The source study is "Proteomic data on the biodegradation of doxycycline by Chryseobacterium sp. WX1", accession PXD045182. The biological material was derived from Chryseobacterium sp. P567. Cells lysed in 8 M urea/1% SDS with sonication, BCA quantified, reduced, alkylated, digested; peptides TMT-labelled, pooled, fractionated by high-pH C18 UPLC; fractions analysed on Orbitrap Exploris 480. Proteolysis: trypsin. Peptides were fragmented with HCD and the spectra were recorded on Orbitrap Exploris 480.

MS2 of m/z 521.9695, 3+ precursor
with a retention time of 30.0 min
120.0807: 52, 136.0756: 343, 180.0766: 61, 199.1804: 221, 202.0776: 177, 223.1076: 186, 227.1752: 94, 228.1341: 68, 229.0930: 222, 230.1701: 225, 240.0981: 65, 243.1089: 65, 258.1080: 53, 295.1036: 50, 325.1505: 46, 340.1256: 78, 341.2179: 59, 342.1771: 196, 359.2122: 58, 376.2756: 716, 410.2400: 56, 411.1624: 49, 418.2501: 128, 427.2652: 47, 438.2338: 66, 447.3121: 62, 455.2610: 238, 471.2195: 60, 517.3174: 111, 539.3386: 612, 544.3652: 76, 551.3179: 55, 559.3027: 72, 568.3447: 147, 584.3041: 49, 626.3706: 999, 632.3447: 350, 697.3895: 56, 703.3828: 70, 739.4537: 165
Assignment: IINNIEQISYK[+229.1629]
Confidence: 0.99
Close rivals: n/a
Modified residues: a TMT 6/10/11-plex tag on K11
Calculated monoisotopic mass: 1562.8871 Da
Precursor mass error: -0.3 ppm
Intensity explained: 72%
Cleavages seen: 9 of 10
Precursor neutral mass: 1562.887 Da
Order not fixed by the main ion series: none
Labelled peaks:
ion	m/z
imm. Y	136.0756
a2	199.1804
b2	227.1752
IN internal	228.1341
NN internal	229.0930
whole tag	230.1701
EQ-H2O internal	240.0981
EQ internal	258.1080
b3	341.2179
INN internal	342.1771
y1	376.2756
a4	427.2652
b4-NH3	438.2338
b4	455.2610
NNIE internal	471.2195
y2	539.3386
b5-NH3	551.3179
b5	568.3447
y3	626.3706
b6	697.3895
y4	739.4537